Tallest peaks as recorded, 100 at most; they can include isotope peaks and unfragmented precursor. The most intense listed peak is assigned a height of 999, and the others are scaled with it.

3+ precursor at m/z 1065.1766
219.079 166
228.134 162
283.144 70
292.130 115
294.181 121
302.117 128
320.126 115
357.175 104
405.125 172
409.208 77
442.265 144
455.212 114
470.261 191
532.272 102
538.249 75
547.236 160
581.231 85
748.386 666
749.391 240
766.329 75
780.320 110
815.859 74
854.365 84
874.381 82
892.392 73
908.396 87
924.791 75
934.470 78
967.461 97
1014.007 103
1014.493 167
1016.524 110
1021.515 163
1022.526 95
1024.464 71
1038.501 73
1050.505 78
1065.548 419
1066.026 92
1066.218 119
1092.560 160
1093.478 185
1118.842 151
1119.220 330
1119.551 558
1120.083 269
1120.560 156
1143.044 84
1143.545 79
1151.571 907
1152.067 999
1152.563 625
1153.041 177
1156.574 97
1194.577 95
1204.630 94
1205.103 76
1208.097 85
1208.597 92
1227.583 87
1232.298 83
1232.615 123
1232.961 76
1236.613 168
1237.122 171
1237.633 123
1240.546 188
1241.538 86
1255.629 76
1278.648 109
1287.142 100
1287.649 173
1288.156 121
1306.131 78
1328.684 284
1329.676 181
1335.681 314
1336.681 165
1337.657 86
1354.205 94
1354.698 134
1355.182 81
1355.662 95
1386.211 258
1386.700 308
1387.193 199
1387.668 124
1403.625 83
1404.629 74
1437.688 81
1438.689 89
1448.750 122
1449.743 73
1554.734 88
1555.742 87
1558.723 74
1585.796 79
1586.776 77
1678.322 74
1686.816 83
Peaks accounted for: 294.18 y2, 409.21 y3, 538.25 y4, 748.39 y6, 934.47 y8, 1021.52 y9, 1092.56 y10, 1278.65 y12, 1335.68 y13, 1448.75 y14, 1585.80 y15, 1038.50 y19++, 1151.57 y21++, 1208.10 y22++, 1236.61 y23++, 1287.14 y24++, 1337.66 y25++, 1386.21 y26++, 1437.69 y27++, 219.08 b2, 320.13 b3, 892.39 b9, 1328.68 y25-H2O++, 302.12 b3-H2O, 405.13 b4-H2O, 874.38 b9-H2O, 292.13 a3, 357.18 internal PTTG, 455.21 internal PLED, 470.26 internal PTTGI, 749.39 y6 isotope, 1022.53 y9 isotope, 1152.07 y21++ isotope, 1152.56 y21++ 2nd isotope, 1208.60 y22++ isotope, 1237.12 y23++ isotope, 1237.63 y23++ 2nd isotope, 1287.65 y24++ isotope, 1288.16 y24++ 2nd isotope, 1336.68 y13 isotope, 1386.70 y26++ isotope, 1387.19 y26++ 2nd isotope, 1449.74 y14 isotope
Putative peptide: SMTCPTTGIPEEM[+15.9949]LTHIGSVASSVPLEDFK
Confidence: almost certain, 99%
Monoisotopic mass: 3192.5029 Da
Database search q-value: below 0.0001
Protein match: 2-oxoglutarate dehydrogenase-like, mitochondrial (Ogdhl, E9Q7L0)
Organism: Mus musculus
Observed mass: 3192.508 Da
Stretches of unproven order: S1-M2, P10-E11, E12-T15, S19-V20, S23-V24, P25-L26, F29-K30

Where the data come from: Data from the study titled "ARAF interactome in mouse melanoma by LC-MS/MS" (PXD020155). Taxon: Mus musculus. Conditions of this sample: strain: NRAS-mutated mouse melanoma cells; material: cultured melanoma cells; medium: HAM F-12 with 10% fetal bovine serum; extract: anti-ARAF immunoprecipitation, on-bead tryptic digest. Digestion protease: trypsin. Instrument used: Q Exactive HF-X. Fragmentation used: HCD.